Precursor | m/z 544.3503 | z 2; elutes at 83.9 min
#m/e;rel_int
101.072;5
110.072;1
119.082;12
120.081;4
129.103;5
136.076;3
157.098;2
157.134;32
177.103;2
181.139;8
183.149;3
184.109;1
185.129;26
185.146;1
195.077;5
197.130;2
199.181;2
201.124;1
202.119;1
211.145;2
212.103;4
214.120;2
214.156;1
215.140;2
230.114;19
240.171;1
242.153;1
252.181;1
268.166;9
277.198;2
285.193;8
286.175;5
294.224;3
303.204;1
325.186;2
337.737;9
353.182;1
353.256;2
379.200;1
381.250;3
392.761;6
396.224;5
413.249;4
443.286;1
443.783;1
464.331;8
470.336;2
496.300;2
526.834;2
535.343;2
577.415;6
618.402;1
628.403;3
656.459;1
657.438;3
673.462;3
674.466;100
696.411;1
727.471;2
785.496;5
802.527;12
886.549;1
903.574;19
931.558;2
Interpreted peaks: 181.139 -> y_1 +R[Label:13C(6)], 294.224 -> y_2 +L, 464.331 -> y_4 +GL, 577.415 -> y_5 +L, 674.466 -> y_6 +P, 337.737 -> y_6^2+, 802.527 -> y_7 +Q, 903.574 -> y_8 +T, 185.129 -> b_2 +AL, 286.175 -> b_3 +T, 277.198 -> y_2-NH3, 657.438 -> y_6-NH3, 785.496 -> y_7-NH3, 886.549 -> y_8-NH3, 443.286 -> y_8-H2O^2+, 268.166 -> b_3-H2O, 396.224 -> b_4-H2O, 157.134 -> a_2, 535.343 -> precursor-H2O^2+, 183.149 -> int. PL-CO, 197.130 -> int. LT-H2O, 202.119 -> int. TQ-CO, 211.145 -> int. PL, 212.103 -> int. TQ-H2O, 215.140 -> int. LT, 230.114 -> int. TQ, 381.250 -> int. PLGL, 101.072 -> Imm-Q, 443.783 -> y_8-H2O^2+ isotope
Possible identities:
- ALTQPLGLLR[Label:13C(6)], very high
Modifications: a heavy SILAC label on R10
Precursor mass error: +0.4 ppm
Share of listed intensity explained: 76%
Bond coverage: 7 of 9
Protein's organism: Homo sapiens
Neutral mass: 1086.686 Da
Residues whose order the peaks leave open: A1-L2, G7-L8

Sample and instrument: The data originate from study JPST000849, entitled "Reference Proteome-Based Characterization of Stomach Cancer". The biological material was derived from Homo sapiens. Conditions of this sample: strain: SNU-1; material: cells; health: stomach cancer; fraction: fraction 7. Protein cleavage by trypsin. MS/MS on Q Exactive, fragmentation by HCD.